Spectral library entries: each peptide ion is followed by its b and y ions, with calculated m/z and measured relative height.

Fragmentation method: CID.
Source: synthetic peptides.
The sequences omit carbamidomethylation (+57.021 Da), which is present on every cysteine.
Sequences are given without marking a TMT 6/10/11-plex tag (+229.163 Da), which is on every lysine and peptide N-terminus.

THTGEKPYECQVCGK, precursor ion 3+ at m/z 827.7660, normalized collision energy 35
m/z = 297.1676, intensity = 1, assignment = y3(2+) / m/z = 313.6766, intensity = 6, assignment = b4(2+)
m/z = 331.2179, intensity = 14, assignment = b1 / m/z = 346.7018, intensity = 3, assignment = y4(2+)
m/z = 376.2757, intensity = 14, assignment = y1 / m/z = 378.1979, intensity = 2, assignment = b5(2+)
m/z = 433.2972, intensity = 32, assignment = y2 / m/z = 468.2768, intensity = 15, assignment = b2
m/z = 490.7464, intensity = 2, assignment = y6(2+) / m/z = 556.8268, intensity = 77, assignment = b6(2+)
m/z = 569.3245, intensity = 14, assignment = b3 / m/z = 593.3278, intensity = 100, assignment = y3
m/z = 605.3532, intensity = 8, assignment = b7(2+) / m/z = 626.3459, intensity = 10, assignment = b4
m/z = 636.7993, intensity = 19, assignment = y8(2+) / m/z = 685.3257, intensity = 11, assignment = y9(2+)
m/z = 686.8849, intensity = 33, assignment = b8(2+) / m/z = 692.3962, intensity = 49, assignment = y4
m/z = 751.4062, intensity = 98, assignment = b9(2+) / m/z = 755.3885, intensity = 76, assignment = b5
m/z = 820.4548, intensity = 2, assignment = y5 / m/z = 831.4215, intensity = 12, assignment = b10(2+)
m/z = 863.9547, intensity = 85, assignment = y10(2+) / m/z = 895.4508, intensity = 94, assignment = b11(2+)
m/z = 928.4760, intensity = 4, assignment = y11(2+) / m/z = 944.9850, intensity = 69, assignment = b12(2+)
m/z = 956.9867, intensity = 53, assignment = y12(2+) / m/z = 980.4855, intensity = 58, assignment = y6
m/z = 1007.5106, intensity = 62, assignment = y13(2+) / m/z = 1025.0004, intensity = 9, assignment = b13(2+)
m/z = 1053.5111, intensity = 6, assignment = b14(2+) / m/z = 1076.0400, intensity = 75, assignment = y14(2+)
m/z = 1109.5281, intensity = 18, assignment = y7 / m/z = 1112.6465, intensity = 21, assignment = b6
m/z = 1272.5914, intensity = 8, assignment = y8 / m/z = 1369.6442, intensity = 54, assignment = y9
m/z = 1372.7626, intensity = 6, assignment = b8 / m/z = 1501.8051, intensity = 6, assignment = b9

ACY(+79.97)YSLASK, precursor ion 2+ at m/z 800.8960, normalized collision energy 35
m/z = 301.2073, intensity = 37, assignment = b1 / m/z = 376.2757, intensity = 46, assignment = y1
m/z = 461.2380, intensity = 20, assignment = b2 / m/z = 463.3078, intensity = 100, assignment = y2
m/z = 534.3448, intensity = 87, assignment = y3 / m/z = 647.4290, intensity = 29, assignment = y4
m/z = 650.7960, intensity = 3, assignment = y8(2+) / m/z = 704.2676, intensity = 27, assignment = b3
m/z = 734.4610, intensity = 50, assignment = y5 / m/z = 867.3309, intensity = 30, assignment = b4
m/z = 897.5243, intensity = 33, assignment = y6 / m/z = 954.3630, intensity = 14, assignment = b5
m/z = 1067.4470, intensity = 30, assignment = b6 / m/z = 1138.4841, intensity = 75, assignment = b7
m/z = 1140.5540, intensity = 32, assignment = y7 / m/z = 1225.5162, intensity = 12, assignment = b8
m/z = 1300.5846, intensity = 28, assignment = y8

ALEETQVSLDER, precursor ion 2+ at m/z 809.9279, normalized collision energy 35
m/z = 301.2073, intensity = 11, assignment = b1 / m/z = 304.1616, intensity = 61, assignment = y2
m/z = 414.2914, intensity = 13, assignment = b2 / m/z = 419.1885, intensity = 3, assignment = y3
m/z = 532.2725, intensity = 1, assignment = y4 / m/z = 543.3340, intensity = 18, assignment = b3
m/z = 619.3046, intensity = 12, assignment = y5 / m/z = 672.3766, intensity = 24, assignment = b4
m/z = 718.3730, intensity = 7, assignment = y6 / m/z = 773.4243, intensity = 9, assignment = b5
m/z = 846.4316, intensity = 4, assignment = y7 / m/z = 901.4828, intensity = 20, assignment = b6
m/z = 947.4792, intensity = 19, assignment = y8 / m/z = 1000.5513, intensity = 29, assignment = b7
m/z = 1076.5219, intensity = 17, assignment = y9 / m/z = 1087.5833, intensity = 9, assignment = b8
m/z = 1200.6674, intensity = 3, assignment = b9 / m/z = 1205.5645, intensity = 14, assignment = y10
m/z = 1315.6943, intensity = 100, assignment = b10 / m/z = 1318.6486, intensity = 13, assignment = y11
m/z = 1444.7368, intensity = 15, assignment = b11

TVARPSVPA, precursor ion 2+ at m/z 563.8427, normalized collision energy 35
m/z = 187.1077, intensity = 62, assignment = y2 / m/z = 286.1761, intensity = 6, assignment = y3
m/z = 329.2159, intensity = 28, assignment = b4(2+) / m/z = 331.2179, intensity = 28, assignment = b1
m/z = 377.7423, intensity = 4, assignment = b5(2+) / m/z = 398.7374, intensity = 18, assignment = y8(2+)
m/z = 421.2583, intensity = 62, assignment = b6(2+) / m/z = 430.2863, intensity = 36, assignment = b2
m/z = 470.2609, intensity = 100, assignment = y5 / m/z = 501.3234, intensity = 26, assignment = b3
m/z = 519.3189, intensity = 52, assignment = b8(2+) / m/z = 626.3621, intensity = 8, assignment = y6
m/z = 657.4245, intensity = 38, assignment = b4 / m/z = 697.3992, intensity = 38, assignment = y7
m/z = 796.4676, intensity = 68, assignment = y8 / m/z = 841.5093, intensity = 8, assignment = b6
m/z = 940.5778, intensity = 68, assignment = b7

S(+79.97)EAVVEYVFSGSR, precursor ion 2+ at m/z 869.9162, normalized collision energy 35
m/z = 319.1725, intensity = 4, assignment = y3 / m/z = 397.1686, intensity = 10, assignment = b1
m/z = 406.2045, intensity = 7, assignment = y4 / m/z = 522.2615, intensity = 2, assignment = y9(2+)
m/z = 526.2112, intensity = 7, assignment = b2 / m/z = 553.2729, intensity = 19, assignment = y5
m/z = 571.7957, intensity = 4, assignment = y10(2+) / m/z = 597.2483, intensity = 20, assignment = b3
m/z = 652.3413, intensity = 18, assignment = y6 / m/z = 696.3167, intensity = 38, assignment = b4
m/z = 795.3851, intensity = 40, assignment = b5 / m/z = 815.4046, intensity = 100, assignment = y7
m/z = 924.4277, intensity = 19, assignment = b6 / m/z = 944.4472, intensity = 38, assignment = y8
m/z = 1043.5156, intensity = 65, assignment = y9 / m/z = 1087.4910, intensity = 14, assignment = b7
m/z = 1142.5841, intensity = 28, assignment = y10 / m/z = 1186.5594, intensity = 12, assignment = b8
m/z = 1213.6212, intensity = 30, assignment = y11 / m/z = 1333.6278, intensity = 6, assignment = b9
m/z = 1342.6637, intensity = 28, assignment = y12 / m/z = 1564.7134, intensity = 7, assignment = b12